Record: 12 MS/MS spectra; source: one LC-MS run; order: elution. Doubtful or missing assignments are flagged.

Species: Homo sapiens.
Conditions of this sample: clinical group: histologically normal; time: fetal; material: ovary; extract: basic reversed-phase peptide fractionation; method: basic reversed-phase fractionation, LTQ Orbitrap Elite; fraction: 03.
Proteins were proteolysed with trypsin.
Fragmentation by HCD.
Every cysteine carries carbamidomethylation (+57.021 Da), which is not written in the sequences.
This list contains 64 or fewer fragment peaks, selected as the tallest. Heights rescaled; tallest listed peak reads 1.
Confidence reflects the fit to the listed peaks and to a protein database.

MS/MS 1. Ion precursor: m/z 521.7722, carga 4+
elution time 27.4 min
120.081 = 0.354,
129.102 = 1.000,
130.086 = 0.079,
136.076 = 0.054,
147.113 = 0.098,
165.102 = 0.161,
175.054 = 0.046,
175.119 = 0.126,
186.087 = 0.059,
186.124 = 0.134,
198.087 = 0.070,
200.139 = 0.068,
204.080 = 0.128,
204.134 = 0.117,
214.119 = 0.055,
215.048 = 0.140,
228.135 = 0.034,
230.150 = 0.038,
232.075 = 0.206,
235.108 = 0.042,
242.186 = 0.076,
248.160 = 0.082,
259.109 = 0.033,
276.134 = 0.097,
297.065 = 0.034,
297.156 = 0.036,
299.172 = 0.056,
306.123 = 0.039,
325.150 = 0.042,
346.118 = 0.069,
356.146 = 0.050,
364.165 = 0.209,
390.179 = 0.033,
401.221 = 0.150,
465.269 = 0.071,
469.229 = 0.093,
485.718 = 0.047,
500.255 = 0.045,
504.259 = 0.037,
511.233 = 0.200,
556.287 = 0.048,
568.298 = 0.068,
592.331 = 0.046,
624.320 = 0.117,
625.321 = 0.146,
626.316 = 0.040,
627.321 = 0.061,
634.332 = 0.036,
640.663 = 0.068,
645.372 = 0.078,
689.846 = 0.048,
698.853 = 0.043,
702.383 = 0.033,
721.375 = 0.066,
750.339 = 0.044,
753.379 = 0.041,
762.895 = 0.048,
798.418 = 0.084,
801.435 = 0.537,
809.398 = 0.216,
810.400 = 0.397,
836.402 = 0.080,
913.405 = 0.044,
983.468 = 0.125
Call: FQNVAKEGVKFDESEKTK - 0.99
Calculated monoisotopic mass: 2083.0586 Da | Intensity explained: 37% | Source protein: Endoplasmin (HSP90B1, P14625) | Species: Homo sapiens | Residues the ladder does not order: F1-Q2, G8-V9, S14-K16
Ion assignments: y1-H2O (129.102), Imm-F (120.081), y11-H2O++ (625.321), y8 (983.468), y1 (147.113), b2 (276.134), y14++ (798.418), y2 (248.160), y7 (836.402), y1-NH3 (130.086), y6 (721.375), y13++ (762.895), y12-H2O++ (689.846), y9++ (556.287), y5 (592.331), y12++ (698.853), y2-H2O (230.150), y11++ (634.332), b2-NH3 (259.109), b3 (390.179)

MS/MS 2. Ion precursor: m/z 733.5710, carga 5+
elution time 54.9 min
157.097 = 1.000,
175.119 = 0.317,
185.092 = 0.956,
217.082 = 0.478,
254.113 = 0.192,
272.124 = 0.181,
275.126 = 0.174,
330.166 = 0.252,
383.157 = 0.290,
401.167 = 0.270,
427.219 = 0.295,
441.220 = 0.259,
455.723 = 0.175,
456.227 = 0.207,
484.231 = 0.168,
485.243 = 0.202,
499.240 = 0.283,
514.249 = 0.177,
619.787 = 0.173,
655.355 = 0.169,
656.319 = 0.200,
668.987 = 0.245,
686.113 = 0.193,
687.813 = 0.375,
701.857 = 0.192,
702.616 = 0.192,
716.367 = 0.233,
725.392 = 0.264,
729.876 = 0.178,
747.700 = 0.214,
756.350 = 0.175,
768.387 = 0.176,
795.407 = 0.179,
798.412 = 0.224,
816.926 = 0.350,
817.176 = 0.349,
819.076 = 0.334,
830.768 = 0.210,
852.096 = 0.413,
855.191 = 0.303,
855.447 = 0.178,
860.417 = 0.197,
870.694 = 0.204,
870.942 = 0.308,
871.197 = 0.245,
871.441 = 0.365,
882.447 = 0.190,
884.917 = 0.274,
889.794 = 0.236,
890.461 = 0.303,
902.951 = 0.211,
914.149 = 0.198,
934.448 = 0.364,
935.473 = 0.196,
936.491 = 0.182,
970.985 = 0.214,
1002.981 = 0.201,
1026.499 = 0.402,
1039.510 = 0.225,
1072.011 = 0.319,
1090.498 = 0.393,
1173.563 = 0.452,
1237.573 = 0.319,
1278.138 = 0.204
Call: SPSELFAQHIVTIVHHVKEHHFGSSGM(+15.99)TLHER - 0.99
Calculated monoisotopic mass: 3662.8165 Da | Intensity explained: 63% | Source protein: Thyroid hormone receptor-associated protein 3 (THRAP3, Q9Y2W1) | Species: Homo sapiens | Residues the ladder does not order: S1-P2, F6-Q8, T12-I13, V14-H15, K18-E19, G23-M27, T28-L29, H30-E31
Ion assignments: a2 (157.097), b2 (185.092), internal SE (217.082), y11-CH4SO (1173.563), y22+++ (852.096), y10-CH4SO (1026.499), y10 (1090.498), y12++ (687.813), y16++ (934.448), y21+++ (819.076), y11 (1237.573), y1 (175.119), b16-NH3++ (890.461), internal PSEL (427.219), b4-H2O (383.157), b9++ (499.240), y15++ (884.917), b4 (401.167), y3 (441.220), internal SEL (330.166), y17+++ (668.987), y23+++ (889.794), y17-CH4SO++ (970.985), y19+++ (747.700), y17++ (1002.981), b8 (860.417), y24+++ (935.473), b3-H2O (254.113), y8-CH4SO (882.447), b3 (272.124), y7-CH4SO (795.407), b5 (514.249), y13++ (756.350), internal HH (275.126), y5 (655.355), internal FAQH (484.231)

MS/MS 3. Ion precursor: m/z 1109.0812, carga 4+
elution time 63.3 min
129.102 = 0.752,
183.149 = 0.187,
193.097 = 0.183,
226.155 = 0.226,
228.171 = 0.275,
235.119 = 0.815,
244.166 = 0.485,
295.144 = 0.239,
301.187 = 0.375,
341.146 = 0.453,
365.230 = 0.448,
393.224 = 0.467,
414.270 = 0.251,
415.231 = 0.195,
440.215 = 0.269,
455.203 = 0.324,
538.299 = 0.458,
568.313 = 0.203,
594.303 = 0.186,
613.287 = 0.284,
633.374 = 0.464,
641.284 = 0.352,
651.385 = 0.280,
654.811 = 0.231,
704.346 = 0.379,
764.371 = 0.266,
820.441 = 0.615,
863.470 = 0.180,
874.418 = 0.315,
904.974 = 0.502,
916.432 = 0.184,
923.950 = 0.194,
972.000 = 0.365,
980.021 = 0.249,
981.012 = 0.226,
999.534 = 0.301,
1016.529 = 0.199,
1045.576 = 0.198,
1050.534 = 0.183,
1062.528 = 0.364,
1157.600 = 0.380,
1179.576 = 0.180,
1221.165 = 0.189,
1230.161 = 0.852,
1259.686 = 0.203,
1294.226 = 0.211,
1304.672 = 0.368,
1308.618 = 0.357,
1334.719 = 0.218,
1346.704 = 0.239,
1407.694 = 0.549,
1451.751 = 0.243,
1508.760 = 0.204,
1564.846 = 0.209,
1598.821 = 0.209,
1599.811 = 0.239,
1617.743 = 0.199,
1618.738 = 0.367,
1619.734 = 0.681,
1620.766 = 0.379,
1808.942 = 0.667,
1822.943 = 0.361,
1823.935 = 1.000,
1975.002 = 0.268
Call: GYPHWPARVDEVPDGAVKPPTNKLPIFFFGTHETAFLGPK - 0.90
Calculated monoisotopic mass: 4432.2797 Da | Intensity explained: 63% | Source protein: PC4 and SFRS1-interacting protein (PSIP1, O75475) | Species: Homo sapiens | Residues the ladder does not order: G1-H4, P6-D10, P13-A16, P19-L24, P25-I26, G30-T31, H32-F36, P39-K40
Ion assignments: y22++ (1230.161), internal PH (235.119), y1-H2O (129.102), y16 (1808.942), y22+++ (820.441), b12 (1407.694), y16++ (904.974), y2 (244.166), internal PPTNK (538.299), internal PDGA (341.146), y11 (1157.600), b12++ (704.346), y3 (301.187), y12 (1304.672), b11 (1308.618), b5 (641.284), b4 (455.203), b16++ (874.418), y9 (999.534), a5 (613.287), internal PPTNKL (651.385), internal VK (228.171), internal PDGAV (440.215), b18 (1975.002), y4 (414.270), y13 (1451.751), y14 iso1 (1599.811), internal FF (295.144), b11++ (654.811), y2-H2O (226.155), y24-H2O++ (1334.719), y23++ (1294.226), y14 (1598.821), internal PDGAVK (568.313), b17++ (923.950), y22-H2O++ (1221.165), a2 (193.097), b10 (1179.576)

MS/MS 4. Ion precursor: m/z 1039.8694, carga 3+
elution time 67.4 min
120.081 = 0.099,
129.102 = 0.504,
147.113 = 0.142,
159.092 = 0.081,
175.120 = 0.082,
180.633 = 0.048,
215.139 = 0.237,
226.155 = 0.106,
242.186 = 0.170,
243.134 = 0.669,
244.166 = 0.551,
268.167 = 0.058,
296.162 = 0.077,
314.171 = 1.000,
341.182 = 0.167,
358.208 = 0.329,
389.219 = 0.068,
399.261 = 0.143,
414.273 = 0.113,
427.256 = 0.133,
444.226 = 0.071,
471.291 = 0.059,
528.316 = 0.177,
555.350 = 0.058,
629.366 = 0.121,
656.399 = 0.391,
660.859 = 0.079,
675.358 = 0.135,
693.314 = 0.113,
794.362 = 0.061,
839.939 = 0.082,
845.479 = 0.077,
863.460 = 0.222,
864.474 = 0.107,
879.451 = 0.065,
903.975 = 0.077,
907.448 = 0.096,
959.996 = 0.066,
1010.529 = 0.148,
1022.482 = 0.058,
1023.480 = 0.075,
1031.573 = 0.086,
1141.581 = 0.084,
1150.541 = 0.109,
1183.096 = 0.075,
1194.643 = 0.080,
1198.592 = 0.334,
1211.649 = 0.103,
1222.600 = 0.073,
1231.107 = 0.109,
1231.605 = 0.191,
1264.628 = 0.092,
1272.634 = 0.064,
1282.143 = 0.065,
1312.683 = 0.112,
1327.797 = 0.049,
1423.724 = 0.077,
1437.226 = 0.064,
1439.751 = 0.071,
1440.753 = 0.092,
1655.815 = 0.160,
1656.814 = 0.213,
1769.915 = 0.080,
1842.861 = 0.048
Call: LEALKTPGTWNHITDQIGMFSFTGLNPK via the M+1 peak - 0.90
Calculated monoisotopic mass: 3115.5801 Da | Intensity explained: 78% | Source protein: Aspartate aminotransferase, cytoplasmic (GOT1, P17174) | Species: Homo sapiens | Residues the ladder does not order: L1-E2, P7-N11, H12-I13, T14-D15, Q16-I17, S21-F22
Ion assignments: b3 (314.171), b2 (243.134), y2 (244.166), y1-H2O (129.102), b6 (656.399), y11 (1198.592), y3 (358.208), a2 (215.139), y8 (863.460), y15 iso1 (1656.814), y22++ iso1 (1231.605), y5 (528.316), internal LK (242.186), y3-NH3 (341.182), y15 (1655.815), y9 (1010.529), a4 (399.261), y1 (147.113), b4 (427.256), y6 (629.366), internal ALKT (414.273), internal PGTWNH (693.314), y22++ (1231.107), y2-H2O (226.155), b11 (1211.649), Imm-F (120.081), y13 iso1 (1440.753), y10 (1141.581), Imm-W (159.092), b3-H2O (296.162), y22-NH3++ (1222.600), y13 (1439.751), b17++ (959.996), b26++ (1437.226), y23-H2O++ (1272.634), y4 (471.291), b5 (555.350)

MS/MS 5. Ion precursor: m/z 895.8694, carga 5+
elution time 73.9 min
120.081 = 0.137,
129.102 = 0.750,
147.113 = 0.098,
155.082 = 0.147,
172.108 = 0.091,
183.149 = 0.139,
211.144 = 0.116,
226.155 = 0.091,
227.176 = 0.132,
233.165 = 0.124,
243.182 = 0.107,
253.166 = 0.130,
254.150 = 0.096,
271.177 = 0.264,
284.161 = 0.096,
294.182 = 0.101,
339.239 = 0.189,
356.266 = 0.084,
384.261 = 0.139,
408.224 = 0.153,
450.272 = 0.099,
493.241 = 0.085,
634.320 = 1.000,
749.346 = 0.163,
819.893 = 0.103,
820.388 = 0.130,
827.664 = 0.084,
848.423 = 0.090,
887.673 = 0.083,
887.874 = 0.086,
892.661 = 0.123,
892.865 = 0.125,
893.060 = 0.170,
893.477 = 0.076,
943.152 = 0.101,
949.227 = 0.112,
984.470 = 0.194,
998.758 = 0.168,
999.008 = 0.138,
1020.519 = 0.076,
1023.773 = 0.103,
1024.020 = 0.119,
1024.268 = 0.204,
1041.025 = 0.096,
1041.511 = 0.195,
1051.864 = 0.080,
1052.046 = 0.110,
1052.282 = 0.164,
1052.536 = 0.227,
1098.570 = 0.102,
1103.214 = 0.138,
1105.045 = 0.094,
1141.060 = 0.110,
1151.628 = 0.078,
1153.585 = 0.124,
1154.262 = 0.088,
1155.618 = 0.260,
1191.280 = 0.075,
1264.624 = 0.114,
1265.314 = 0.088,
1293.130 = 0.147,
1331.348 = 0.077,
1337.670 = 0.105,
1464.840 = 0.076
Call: (+43.01)-KVLTSLGDAIKHLDDLKGTFAQLSELHCDKLHVDPENFK - 0.90
Calculated monoisotopic mass: 4474.2955 Da | Intensity explained: 48% | Source protein: Hemoglobin subunit gamma-2 (HBG2, P69892) | Species: Homo sapiens | Residues the ladder does not order: T4-K17, T19-A21, S24-L26, H27-K30, P35-E36
Ion assignments: y5 (634.320), y1-H2O (129.102), b2 (271.177), y16++ (984.470), y6 (749.346), y3 (408.224), y22++ (1293.130), b3 (384.261), Imm-F (120.081), y13++ iso1 (820.388), b2-H2O (253.166), y21++ (1264.624), a2 (243.182), y13++ (819.893), y9 (1098.570), y2 (294.182), y1 (147.113), b2-NH3 (254.150), y17++ (1041.025), y18++ (1105.045), b1 (172.108), y7 (848.423), y8++ (493.241), a3 (356.266)

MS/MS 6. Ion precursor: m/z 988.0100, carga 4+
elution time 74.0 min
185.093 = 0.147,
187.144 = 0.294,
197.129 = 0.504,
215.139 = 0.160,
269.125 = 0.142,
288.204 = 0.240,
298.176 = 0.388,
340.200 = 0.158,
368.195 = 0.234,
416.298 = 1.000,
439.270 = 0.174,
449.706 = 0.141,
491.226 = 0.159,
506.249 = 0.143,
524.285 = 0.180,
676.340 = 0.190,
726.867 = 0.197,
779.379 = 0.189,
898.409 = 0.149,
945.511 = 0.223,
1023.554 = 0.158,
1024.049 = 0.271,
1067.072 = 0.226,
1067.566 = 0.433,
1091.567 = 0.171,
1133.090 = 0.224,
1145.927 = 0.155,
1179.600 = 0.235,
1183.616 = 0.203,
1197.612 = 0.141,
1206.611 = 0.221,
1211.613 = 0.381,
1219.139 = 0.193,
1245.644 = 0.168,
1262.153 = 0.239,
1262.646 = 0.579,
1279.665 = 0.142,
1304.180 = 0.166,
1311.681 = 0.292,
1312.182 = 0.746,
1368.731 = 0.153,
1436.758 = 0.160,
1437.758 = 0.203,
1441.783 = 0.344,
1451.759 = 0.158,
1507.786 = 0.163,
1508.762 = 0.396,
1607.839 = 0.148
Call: LTTPTYGDLNHLVSATMSGVTTCLRFPGQ(+0.98)LNADLRK - 0.35; LTTPTYGDLNHLVSATMSGVTTCLRFPGQLN(+0.98)ADLRK - 0.35; LTTPTYGDLNHLVSATMSGVTTCLRFPGQLNADLRK via the M+1 peak - 0.15
Ion assignments (first sequence): y3 (416.298), y24++ (1312.182), y23++ (1262.646), b2-H2O (197.129), y19++ (1067.566), b3-H2O (298.176), a2 (187.144), y18++ (1024.049), y32+++ (1179.600), y20++ (1133.090), y21++ (1183.616), y22++ (1219.139), y30+++ (1091.567), y34+++ (1245.644), b2 (215.139), y31+++ (1145.927), y25++ (1368.731)

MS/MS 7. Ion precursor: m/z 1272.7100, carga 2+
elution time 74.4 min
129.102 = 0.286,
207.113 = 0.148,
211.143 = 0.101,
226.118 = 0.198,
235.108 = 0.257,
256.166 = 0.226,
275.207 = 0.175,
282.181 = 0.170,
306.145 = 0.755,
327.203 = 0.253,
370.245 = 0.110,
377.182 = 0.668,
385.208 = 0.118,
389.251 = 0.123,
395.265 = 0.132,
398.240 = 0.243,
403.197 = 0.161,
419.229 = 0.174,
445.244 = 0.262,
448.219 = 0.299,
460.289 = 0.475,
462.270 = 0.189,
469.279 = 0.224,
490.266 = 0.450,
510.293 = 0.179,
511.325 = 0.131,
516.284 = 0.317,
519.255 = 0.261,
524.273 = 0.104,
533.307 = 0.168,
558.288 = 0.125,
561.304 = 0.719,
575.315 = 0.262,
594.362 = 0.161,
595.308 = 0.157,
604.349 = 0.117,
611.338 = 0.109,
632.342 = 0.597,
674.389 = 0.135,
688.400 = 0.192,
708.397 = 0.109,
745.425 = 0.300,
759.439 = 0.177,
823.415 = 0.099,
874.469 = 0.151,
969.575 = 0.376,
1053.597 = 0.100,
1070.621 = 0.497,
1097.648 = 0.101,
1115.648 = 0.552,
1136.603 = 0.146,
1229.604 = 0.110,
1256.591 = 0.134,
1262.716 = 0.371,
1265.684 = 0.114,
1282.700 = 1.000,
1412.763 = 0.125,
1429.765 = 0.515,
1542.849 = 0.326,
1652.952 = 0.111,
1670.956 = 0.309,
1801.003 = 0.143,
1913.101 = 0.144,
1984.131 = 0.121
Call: AYAALAALEKLFPDTPLALDANKK - 0.99
Calculated monoisotopic mass: 2543.3999 Da | Intensity explained: 77% | Source protein: Interleukin enhancer-binding factor 3 (ILF3, Q12906) | Species: Homo sapiens | Residues the ladder does not order: A1-Y2, P13-D14, P16-L17
Ion assignments: y12 (1282.700), b3 (306.145), b6 (561.304), b4 (377.182), b7 (632.342), b11 (1115.648), y13 (1429.765), y10 (1070.621), y4 (460.289), b5 (490.266), y9 (969.575), b12 (1262.716), y14 (1542.849), y15 (1670.956), b8 (745.425), y1-H2O (129.102), y5 (575.315), b2 (235.108), internal AALA (327.203), internal AAL (256.166), y6 (688.400), a5 (462.270), internal PLALD (510.293), y7 (759.439), y2 (275.207), internal YAAL (419.229), internal PLA (282.181), a6 (533.307), internal PDTPLA (595.308), b9 (874.469), a2 (207.113), internal PLAL (395.265), y5-NH3 (558.288), y3 (389.251), y18 (1984.131), internal AALE (385.208), a7 (604.349), y12-NH3 (1265.684), y15-H2O (1652.952), internal PDTPL (524.273), internal PL (211.143), y10-NH3 (1053.597)

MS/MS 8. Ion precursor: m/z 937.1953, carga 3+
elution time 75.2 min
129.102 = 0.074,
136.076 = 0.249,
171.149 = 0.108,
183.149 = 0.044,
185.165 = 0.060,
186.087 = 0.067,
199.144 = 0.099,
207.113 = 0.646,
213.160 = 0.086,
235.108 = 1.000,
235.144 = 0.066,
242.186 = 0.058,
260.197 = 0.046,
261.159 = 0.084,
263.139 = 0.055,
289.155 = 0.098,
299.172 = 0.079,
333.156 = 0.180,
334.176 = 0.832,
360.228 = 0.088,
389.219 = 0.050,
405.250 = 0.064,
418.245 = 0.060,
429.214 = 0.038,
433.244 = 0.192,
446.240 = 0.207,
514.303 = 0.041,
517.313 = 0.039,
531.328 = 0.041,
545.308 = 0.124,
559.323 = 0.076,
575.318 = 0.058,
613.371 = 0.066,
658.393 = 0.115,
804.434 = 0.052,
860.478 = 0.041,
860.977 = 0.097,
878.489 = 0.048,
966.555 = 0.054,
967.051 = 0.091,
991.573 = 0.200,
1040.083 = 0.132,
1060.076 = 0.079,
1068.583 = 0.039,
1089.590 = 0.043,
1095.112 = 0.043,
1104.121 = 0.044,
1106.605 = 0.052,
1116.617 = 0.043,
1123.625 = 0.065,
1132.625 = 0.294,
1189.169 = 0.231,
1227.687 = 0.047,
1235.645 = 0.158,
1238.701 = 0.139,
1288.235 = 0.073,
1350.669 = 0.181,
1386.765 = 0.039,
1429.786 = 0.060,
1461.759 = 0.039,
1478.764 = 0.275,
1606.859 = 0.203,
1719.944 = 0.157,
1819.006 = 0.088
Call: AYVVLGQFLVLKKDEDLFREWLK - 0.99
Calculated monoisotopic mass: 2808.5578 Da | Intensity explained: 82% | Source protein: Barrier-to-autointegration factor (BANF1, O75531) | Species: Homo sapiens | Residues the ladder does not order: A1-Y2, Q7-V10, E20-W21, L22-K23
Ion assignments: b2 (235.108), b3 (334.176), a2 (207.113), y18++ (1132.625), y11 (1478.764), Imm-Y (136.076), y19++ (1189.169), internal LGQF (446.240), y12 (1606.859), b4 (433.244), y10 (1350.669), internal GQF (333.156), y9 (1235.645), y13 (1719.944), y20++ (1238.701), b18++ (1040.083), internal VV-CO (171.149), internal VV (199.144), b17++ iso1 (967.051), b16 (1819.006), internal FLV (360.228), internal VL (213.160), internal FL (261.159), internal LGQ (299.172), y1-H2O (129.102), y21++ (1288.235), internal GQ (186.087), internal YV-CO (235.144), y18-H2O++ (1123.625), a4 (405.250), internal VL-CO (185.165), y4 (575.318), y2-H2O (242.186), internal YV (263.139), b17++ (966.555), y8 (1106.605), internal QFL (389.219), y2 (260.197), y17++ (1104.121), y17-H2O++ (1095.112), y13++ (860.478), internal EWL (429.214)

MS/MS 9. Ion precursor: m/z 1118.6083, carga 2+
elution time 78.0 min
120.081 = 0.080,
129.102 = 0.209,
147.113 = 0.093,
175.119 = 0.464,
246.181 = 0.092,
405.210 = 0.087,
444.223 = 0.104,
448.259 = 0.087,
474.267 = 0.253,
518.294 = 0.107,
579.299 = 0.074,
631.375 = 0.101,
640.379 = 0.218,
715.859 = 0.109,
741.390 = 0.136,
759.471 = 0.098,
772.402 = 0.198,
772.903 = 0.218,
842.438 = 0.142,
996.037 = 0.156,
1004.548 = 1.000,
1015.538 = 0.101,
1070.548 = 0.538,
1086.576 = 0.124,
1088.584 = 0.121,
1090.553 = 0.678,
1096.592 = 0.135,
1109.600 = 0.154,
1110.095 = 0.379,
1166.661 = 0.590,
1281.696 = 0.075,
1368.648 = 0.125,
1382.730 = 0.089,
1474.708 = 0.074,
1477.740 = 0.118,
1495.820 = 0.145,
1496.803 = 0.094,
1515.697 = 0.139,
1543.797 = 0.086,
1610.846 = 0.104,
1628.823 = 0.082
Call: LDLAGRDLTDYLMKILTER - 0.99
Calculated monoisotopic mass: 2235.1933 Da | Intensity explained: 54% | Residues the ladder does not order: L1-D2, L3-R6, Y11-M13, T17-E18
Ion assignments: y17++ (1004.548), y9 (1166.661), b10 (1070.548), y1 (175.119), precursor-NH3++ (1110.095), y17-NH3++ (996.037), precursor-H2O++ (1109.600), y12 (1495.820), b7 (741.390), b13 (1477.740), y4 (518.294), y13 (1610.846), y5 (631.375), y6 (759.471), y11 (1382.730), y3 (405.210), y10 (1281.696)

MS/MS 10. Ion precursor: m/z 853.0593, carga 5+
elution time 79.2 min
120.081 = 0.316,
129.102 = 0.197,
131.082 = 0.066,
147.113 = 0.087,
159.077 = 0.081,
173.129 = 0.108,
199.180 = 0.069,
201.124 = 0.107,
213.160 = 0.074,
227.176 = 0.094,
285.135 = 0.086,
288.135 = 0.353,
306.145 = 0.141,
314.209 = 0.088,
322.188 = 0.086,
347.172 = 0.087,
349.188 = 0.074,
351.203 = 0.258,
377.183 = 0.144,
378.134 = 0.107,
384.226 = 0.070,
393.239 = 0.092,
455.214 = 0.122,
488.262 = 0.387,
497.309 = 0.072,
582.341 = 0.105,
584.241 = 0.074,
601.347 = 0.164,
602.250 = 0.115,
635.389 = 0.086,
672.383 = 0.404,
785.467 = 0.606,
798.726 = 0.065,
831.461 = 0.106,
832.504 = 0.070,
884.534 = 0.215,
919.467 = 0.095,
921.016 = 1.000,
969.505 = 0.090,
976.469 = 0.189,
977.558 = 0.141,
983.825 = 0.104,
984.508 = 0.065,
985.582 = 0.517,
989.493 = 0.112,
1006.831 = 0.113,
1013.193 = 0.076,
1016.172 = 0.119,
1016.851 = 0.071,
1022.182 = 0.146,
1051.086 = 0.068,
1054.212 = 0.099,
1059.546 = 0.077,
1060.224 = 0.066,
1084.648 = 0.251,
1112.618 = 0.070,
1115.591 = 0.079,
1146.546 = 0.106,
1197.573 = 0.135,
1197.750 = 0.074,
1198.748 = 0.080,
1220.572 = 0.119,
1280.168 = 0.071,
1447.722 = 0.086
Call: GTFAQLSELHCDKLHVDPENFKLLGNVLVTVLAIHFGK via the M+1 peak - 0.80
Ion assignments: y7 (785.467), y9 (985.582), y6 (672.383), y4 (488.262), b3-H2O (288.135), Imm-F (120.081), y3 (351.203), y10 (1084.648), y8 (884.534), y1-H2O (129.102), b17++ (976.469), y5 (601.347), b4 (377.183), b3 (306.145), y5+++ (201.124), b20++ (1146.546), internal LL (227.176), y7++ (393.239), internal LVT (314.209), internal FAQ (347.172), y1 (147.113), internal HF (285.135), internal AIH (322.188), b2 (159.077), y11 iso1 (1198.748), b28+++ (1059.546), internal VL (213.160), a4 (349.188), y11 (1197.750), internal LGNV (384.226), internal LL-CO (199.180), a2 (131.082)

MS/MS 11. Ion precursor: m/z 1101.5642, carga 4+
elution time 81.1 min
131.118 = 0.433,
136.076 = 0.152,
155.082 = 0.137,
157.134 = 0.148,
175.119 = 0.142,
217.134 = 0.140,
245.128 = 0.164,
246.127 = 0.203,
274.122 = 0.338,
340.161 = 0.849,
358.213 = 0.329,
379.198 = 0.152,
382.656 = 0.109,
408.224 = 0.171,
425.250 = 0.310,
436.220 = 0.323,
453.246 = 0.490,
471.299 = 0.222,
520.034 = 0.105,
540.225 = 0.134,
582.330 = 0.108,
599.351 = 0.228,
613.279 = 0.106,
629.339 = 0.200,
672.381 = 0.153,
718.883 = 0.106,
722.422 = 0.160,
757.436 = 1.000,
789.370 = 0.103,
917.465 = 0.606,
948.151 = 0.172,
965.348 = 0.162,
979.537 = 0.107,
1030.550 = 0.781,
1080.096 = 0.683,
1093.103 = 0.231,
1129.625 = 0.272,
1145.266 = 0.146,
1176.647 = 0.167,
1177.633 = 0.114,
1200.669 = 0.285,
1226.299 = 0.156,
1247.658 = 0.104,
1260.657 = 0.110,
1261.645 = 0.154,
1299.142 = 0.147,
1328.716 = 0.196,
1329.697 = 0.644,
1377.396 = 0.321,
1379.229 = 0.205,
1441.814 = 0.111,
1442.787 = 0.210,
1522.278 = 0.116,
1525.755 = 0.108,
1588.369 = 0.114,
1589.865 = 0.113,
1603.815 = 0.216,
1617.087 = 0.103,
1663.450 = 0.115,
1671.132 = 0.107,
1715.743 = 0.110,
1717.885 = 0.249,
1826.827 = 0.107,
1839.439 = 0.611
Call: LCPGGQLPFLLYGTEVHTDTNKIEEFLEAVLCPPRYPK via the M+1 peak - 0.90
Calculated monoisotopic mass: 4401.2178 Da | Intensity explained: 47% | Source protein: Chloride intracellular channel protein 1 (CLIC1, O00299) | Species: Homo sapiens | Residues the ladder does not order: L1-C2, P3-Q6, P8-L11, G13-H17, T18-E25, P33-K38
Ion assignments: y6 (757.436), internal PGGQ (340.161), y8 (1030.550), y11 (1329.697), y7 (917.465), internal PGGQL (453.246), b2 (274.122), internal LPF (358.213), y10 (1200.669), y9 (1129.625), internal LPFL (471.299), y27++ (1603.815), y12 (1442.787), a2 (246.127), y31+++ (1226.299), Imm-Y (136.076), y26++ (1522.278), y13 (1589.865), y21++ (1260.657), b6 (613.279)

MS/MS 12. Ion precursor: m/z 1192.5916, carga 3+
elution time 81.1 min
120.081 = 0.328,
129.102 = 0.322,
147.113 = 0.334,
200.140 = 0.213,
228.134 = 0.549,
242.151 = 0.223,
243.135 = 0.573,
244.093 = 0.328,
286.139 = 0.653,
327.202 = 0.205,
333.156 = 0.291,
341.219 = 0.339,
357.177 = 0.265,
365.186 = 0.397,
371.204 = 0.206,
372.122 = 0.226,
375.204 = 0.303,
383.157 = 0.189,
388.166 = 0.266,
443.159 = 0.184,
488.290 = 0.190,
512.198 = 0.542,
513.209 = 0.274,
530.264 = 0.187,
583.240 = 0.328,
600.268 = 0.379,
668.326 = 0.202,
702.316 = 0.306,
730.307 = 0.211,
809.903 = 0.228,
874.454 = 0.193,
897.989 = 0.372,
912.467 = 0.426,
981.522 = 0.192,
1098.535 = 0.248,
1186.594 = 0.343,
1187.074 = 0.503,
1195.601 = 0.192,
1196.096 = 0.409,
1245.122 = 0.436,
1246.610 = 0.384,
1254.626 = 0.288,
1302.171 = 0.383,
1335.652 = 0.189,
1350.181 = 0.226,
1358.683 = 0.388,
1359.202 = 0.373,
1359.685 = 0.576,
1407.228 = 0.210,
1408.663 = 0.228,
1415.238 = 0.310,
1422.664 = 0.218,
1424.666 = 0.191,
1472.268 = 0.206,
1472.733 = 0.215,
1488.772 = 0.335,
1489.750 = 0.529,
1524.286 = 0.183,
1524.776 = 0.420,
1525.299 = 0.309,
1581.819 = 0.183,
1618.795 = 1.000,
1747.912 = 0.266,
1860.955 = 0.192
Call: GDLENAFLNLVQCIQNKPLYFADRLYDSMK - 0.90
Calculated monoisotopic mass: 3574.7589 Da | Intensity explained: 66% | Source protein: Annexin A2 (ANXA2, P07355) | Species: Homo sapiens | Residues the ladder does not order: G1-L3, E4-N5, N9-L10, Q12-Q15, N16-K17, P18-L19, Y20-F21, A22-D23, R24-D27, S28-M29
Ion assignments: y13 (1618.795), b3 (286.139), internal LE (243.135), internal LN (228.134), b5-NH3 (512.198), y19-NH3++ (1187.074), y20++ (1245.122), y7 (912.467), y25++ iso1 (1524.776), y19++ iso1 (1196.096), y3 (365.186), y22++ (1358.683), b6 (600.268), b11 (1186.594), internal LNL (341.219), y24++ (1488.772), y1 (147.113), b6-NH3 (583.240), internal EN (244.093), Imm-F (120.081), y1-H2O (129.102), y23++ (1415.238), internal FLN (375.204), internal NAF (333.156), internal VQC (388.166), internal LEN (357.177), y9 (1098.535), y11 (1408.663), y13++ (809.903), y22-NH3++ (1350.181), internal IQ (242.151), internal LN-CO (200.140), b7-NH3 (730.307), internal QNK (371.204), internal NLV (327.202), y15 (1860.955), y19++ (1195.601), internal FLNL (488.290), y25++ (1524.286)